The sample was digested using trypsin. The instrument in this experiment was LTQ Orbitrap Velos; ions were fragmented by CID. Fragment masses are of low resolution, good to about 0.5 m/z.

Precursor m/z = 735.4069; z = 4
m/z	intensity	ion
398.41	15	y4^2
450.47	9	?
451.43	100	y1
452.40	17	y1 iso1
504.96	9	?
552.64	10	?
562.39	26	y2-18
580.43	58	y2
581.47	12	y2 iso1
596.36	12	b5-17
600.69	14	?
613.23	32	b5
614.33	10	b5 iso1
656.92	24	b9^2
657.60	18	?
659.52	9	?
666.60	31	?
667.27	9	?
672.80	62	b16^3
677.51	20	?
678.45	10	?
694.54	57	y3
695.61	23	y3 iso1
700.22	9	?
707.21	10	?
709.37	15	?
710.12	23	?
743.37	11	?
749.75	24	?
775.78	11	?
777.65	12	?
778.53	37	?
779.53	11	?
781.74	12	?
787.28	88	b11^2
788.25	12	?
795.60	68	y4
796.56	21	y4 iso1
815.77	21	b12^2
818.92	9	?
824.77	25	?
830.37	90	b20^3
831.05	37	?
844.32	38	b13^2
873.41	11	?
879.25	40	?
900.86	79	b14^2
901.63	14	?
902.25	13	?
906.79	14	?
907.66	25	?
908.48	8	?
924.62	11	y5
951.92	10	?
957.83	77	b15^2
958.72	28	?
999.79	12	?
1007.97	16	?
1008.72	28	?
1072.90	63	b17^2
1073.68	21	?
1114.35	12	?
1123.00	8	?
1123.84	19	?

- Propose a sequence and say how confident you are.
  (+42.01)-VEADRPGK(+304.21)LFIGGLNTETNEK(+304.21)
Match confidence: 0.99

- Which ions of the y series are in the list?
  y1, y2, y3, y4 and y5.